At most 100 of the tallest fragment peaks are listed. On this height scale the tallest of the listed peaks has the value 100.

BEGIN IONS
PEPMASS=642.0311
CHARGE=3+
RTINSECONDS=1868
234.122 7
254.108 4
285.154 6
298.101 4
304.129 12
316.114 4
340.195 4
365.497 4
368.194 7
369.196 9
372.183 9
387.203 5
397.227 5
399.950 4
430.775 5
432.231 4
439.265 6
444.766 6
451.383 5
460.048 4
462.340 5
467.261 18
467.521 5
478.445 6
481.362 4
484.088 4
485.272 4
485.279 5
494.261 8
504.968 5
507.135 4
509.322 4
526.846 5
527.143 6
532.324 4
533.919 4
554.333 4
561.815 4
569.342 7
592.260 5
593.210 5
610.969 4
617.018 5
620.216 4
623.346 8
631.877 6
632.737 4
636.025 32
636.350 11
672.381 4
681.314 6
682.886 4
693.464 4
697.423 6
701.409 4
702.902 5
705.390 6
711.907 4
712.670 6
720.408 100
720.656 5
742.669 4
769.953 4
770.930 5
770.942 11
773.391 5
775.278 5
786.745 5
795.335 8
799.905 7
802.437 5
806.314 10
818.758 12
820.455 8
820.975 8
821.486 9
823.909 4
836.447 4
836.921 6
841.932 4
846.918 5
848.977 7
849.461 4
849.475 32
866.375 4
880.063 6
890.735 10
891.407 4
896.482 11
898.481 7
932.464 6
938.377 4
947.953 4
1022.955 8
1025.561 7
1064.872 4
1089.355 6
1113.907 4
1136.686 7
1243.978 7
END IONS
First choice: GGIGTVPVGRVETGVLKPGM
Probability correct: 0.90
Alternatives: n/a
Molecular formula: C84H146N24O25S
Calculated monoisotopic mass: 1923.0612 Da
Precursor mass error: +5.3 ppm
Protein's organism: Mus musculus
Measured neutral mass: 1923.071 Da
Residues whose order the peaks leave open: G1-I3, P7-E12, G14-L16, P18-M20
Fragment assignments: 285.154 = b4; 304.129 = y3; 368.194 = b5-18; 432.231 = y4; 467.261 = b6-18; 485.272 = b6; 509.322 = int. PVGRV; 561.815 = b12^2; 636.025 = precursor-18^3; 636.350 = precursor-17^3; 701.409 = y7; 720.408 = y14^2; 769.953 = y15^2; 802.437 = y8; 820.455 = y16^2; 848.977 = y17^2

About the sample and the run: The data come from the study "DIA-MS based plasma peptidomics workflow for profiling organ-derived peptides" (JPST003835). The biological source of the sample is Mus musculus. Experimental condition: material: plasma; extract: endogenous peptide extract. Protease: none. The measurements were made on timsTOF HT.